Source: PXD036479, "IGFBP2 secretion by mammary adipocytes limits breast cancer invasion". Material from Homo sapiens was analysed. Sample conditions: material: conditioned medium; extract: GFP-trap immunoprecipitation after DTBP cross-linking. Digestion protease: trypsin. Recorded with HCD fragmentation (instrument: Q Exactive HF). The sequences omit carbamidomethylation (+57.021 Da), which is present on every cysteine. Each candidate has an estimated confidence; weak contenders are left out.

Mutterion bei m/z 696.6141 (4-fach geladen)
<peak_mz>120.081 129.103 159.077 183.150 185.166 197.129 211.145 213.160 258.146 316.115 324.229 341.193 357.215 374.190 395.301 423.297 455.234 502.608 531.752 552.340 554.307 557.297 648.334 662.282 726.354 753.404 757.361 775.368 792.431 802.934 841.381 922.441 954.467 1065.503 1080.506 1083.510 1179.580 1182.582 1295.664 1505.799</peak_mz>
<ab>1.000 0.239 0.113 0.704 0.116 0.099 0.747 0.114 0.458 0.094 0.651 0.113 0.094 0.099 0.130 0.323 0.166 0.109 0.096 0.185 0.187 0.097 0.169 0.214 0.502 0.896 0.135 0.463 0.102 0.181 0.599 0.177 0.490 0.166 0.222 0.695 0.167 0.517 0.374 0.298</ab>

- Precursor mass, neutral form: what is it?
  The neutral mass is 2782.427 Da, from (m/z − 1.00728) × 4.

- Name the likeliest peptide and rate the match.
  MSKGEELFTGVVPILVELDGDVNGHK (near certain)

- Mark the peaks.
  120.081 is F immonium, 753.404 is y14 2+, 211.145 is internal-PI, 183.150 is internal-PI-CO, 1083.510 is y10, 324.229 is internal-PIL, 841.381 is y8, 1182.582 is y11, 726.354 is y7, 954.467 is y9, 775.368 is b7, 258.146 is internal-TGV, 1295.664 is y12, 423.297 is internal-VPIL, 1505.799 is y14, 129.103 is y1-H2O, 1080.506 is b10, 662.282 is b6, 554.307 is y5, 552.340 is internal-PILVE, 802.934 is y15 2+, 922.441 is b8, 648.334 is y12 2+, 1179.580 is b11, 455.234 is y4, 1065.503 is y10-H2O, 757.361 is b7-H2O, 185.166 is internal-LV-CO, 213.160 is internal-LV, 159.077 is internal-TG, 341.193 is y3, 502.608 is y14 3+, 792.431 is b15-H2O 2+, 197.129 is internal-VP, 531.752 is b10-H2O 2+, 316.115 is internal-GEE, 357.215 is internal-TGVV

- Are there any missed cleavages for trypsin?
  Total missed: 1 (after K3).